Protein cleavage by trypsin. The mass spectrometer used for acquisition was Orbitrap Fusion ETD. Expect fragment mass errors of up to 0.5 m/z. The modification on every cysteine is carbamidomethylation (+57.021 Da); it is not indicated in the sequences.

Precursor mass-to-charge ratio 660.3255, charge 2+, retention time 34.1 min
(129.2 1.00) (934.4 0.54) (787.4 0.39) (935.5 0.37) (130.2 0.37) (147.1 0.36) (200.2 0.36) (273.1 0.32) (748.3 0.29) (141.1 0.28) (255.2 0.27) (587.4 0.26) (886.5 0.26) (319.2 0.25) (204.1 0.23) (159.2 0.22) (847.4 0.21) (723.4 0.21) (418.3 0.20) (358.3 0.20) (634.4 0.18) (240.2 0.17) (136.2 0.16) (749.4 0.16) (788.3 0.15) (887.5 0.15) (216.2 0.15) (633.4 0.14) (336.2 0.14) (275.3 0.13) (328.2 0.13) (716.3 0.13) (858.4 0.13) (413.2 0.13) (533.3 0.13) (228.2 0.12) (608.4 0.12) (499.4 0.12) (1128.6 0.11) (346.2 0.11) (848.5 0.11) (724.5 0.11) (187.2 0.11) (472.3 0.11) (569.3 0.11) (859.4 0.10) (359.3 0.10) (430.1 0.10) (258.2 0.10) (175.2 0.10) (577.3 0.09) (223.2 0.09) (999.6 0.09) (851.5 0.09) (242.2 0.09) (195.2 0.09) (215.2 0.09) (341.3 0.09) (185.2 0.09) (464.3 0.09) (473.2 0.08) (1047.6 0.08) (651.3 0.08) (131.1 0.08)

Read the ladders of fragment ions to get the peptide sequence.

Precursor m/z 660.3255, charge 2+, neutral mass 1318.636 Da.

y series, read from the C-terminus, beginning at water plus a proton (19.018):
y1 147.1: +128.1 = K/Q
y2 204.1: +57.0 = G
y3 319.2: +115.1 = D
y4 418.3: +99.1 = V
y5 533.3: +115.0 = D
y6 634.4: +101.1 = T
y7 748.3: +113.9 = N
y8 847.4: +99.1 = V
y9 934.4: +87.0 = S
y10 1047.6: +113.2 = L/I
Going from the last y ion to the whole peptide (MH+): 272.0 = a gap that this step does not resolve

With a proton (1.007) as the starting point, the b ladder from the N-terminus reads:
b2 159.2: +158.2 = a gap that could be A + S, or G + T
b3 273.1: +113.9 = N
b5 473.2: +200.1 = a gap that could be A + E, or L/I + S, or T + V
b? 787.4: +314.2 = a gap that could be K/Q + W

That gives <158.2>NLSVNTDVDG(K/Q); these steps do not settle the rest. Read L as L or I.

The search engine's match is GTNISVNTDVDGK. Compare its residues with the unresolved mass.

The gap of 158.2 is GT, calculated 158.069.
The whole peptide comes to 1318.636 Da, against 1318.636 measured.

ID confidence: 99%
Ions assigned: {"y1-H2O": 129.2, "b2-H2O": 141.1, "y1": 147.1, "b2": 159.2, "y2": 204.1, "b3-H2O": 255.2, "b3": 273.1, "y3": 319.2, "a4": 358.3, "y4": 418.3, "b5": 473.2, "y5": 533.3, "y6": 634.4, "precursor-H2O(2+)": 651.3, "y7": 748.3, "y7+i": 749.4, "b8": 787.4, "b8+i": 788.3, "y8": 847.4, "y8+i": 848.5, "y9": 934.4, "y9+i": 935.5, "y10": 1047.6}